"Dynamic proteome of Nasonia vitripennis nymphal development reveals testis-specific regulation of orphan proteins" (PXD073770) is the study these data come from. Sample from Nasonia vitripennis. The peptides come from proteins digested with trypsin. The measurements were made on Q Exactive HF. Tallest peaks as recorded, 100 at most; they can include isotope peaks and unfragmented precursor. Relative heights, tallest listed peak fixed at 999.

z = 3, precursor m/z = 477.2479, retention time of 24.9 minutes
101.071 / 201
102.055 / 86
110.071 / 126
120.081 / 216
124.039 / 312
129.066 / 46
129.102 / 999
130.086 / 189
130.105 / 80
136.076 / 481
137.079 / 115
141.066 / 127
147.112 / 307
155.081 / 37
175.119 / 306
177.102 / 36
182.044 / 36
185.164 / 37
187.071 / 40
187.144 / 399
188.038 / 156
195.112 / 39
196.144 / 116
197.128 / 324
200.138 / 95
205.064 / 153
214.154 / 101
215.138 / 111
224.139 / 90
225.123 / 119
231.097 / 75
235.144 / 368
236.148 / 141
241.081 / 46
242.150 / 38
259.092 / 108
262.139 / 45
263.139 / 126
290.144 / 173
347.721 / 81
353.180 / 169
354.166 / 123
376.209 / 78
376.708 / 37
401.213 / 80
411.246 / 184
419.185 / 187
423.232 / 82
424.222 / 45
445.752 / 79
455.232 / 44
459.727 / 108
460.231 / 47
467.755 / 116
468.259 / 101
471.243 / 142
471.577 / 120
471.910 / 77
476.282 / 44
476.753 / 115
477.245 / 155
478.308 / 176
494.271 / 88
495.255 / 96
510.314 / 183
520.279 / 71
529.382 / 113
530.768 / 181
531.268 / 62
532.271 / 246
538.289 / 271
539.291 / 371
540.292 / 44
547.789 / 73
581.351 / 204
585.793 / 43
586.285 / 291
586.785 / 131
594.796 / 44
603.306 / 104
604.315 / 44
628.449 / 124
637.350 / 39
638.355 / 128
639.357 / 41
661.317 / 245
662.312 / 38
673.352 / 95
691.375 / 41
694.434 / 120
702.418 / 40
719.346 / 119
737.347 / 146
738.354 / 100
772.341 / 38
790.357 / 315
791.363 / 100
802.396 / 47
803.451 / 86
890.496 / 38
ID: QLQAAKEELEDR (99%)
Calculated mass: 1428.7209 Da | Explained intensity: 31% | Cleavages seen: 10 of 11
Fragment matches:
- 101.071: a1
- 102.055: immonium E
- 175.119: y1
- 214.154: a2
- 224.139: b2-H2O
- 225.123: b2-NH3
- 242.150: b2
- 290.144: y2
- 353.180: b3-NH3
- 376.209: b7-H2O++
- 376.708: b7-H2O++ 13C
- 419.185: y3
- 423.232: b4-H2O
- 424.222: b4-NH3
- 459.727: y7++
- 460.231: y7++ 13C
- 471.243: p-H2O+++
- 471.577: p-H2O+++ 13C
- 471.910: p-H2O+++ 13C2
- 477.245: p+++
- 494.271: b5-H2O
- 495.255: y8++
- 530.768: y9++
- 531.268: y9++ 13C
- 532.271: y4
- 585.793: y10-H2O++
- 586.285: y10-NH3++
- 586.785: y10-NH3++ 13C
- 594.796: y10++
- 661.317: y5
- 772.341: y6-H2O
- 790.357: y6
- 791.363: y6 13C